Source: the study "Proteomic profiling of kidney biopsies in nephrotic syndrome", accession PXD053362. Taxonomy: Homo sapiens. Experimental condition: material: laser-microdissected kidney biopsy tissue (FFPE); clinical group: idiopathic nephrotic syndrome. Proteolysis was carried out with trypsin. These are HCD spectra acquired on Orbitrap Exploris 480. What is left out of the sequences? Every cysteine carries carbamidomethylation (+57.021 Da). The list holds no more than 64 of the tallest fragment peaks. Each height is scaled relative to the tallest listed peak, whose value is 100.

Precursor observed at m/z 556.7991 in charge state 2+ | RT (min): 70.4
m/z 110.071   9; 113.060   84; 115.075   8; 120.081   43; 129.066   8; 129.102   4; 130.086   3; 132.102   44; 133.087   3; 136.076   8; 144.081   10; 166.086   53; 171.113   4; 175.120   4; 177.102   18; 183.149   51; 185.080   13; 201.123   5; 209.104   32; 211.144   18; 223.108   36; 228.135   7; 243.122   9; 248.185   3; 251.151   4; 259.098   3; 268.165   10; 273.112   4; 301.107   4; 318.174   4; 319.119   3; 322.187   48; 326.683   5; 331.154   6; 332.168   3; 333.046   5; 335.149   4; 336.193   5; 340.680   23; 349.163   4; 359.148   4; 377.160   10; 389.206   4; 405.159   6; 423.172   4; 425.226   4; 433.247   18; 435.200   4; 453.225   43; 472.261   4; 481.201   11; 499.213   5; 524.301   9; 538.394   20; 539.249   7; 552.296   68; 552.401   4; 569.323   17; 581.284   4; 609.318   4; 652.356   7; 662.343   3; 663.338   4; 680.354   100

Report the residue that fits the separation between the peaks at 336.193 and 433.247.
Observed 97.054, residue mass 97.053, matched to proline (P).

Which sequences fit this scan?
1. AHLMVQPLGF: 99%

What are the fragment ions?
680.35 (b6), 552.30 (b5), 166.09 (y1), 183.15 (int PL-CO), 322.19 (b3), 453.23 (b4), 120.08 (immonium F), 223.11 (y2), 209.10 (b2), 340.68 (b6^2), 433.25 (y4), 211.14 (int PL), 268.17 (int PLG), 110.07 (immonium H), 524.30 (a5), 652.36 (a6), 228.14 (int VQ), 336.19 (y3), 472.26 (int LMVQ), 389.21 (b7^2), 251.15 (int HL), 171.11 (int LG), 332.17 (b6-NH3^2), 662.34 (b6-H2O)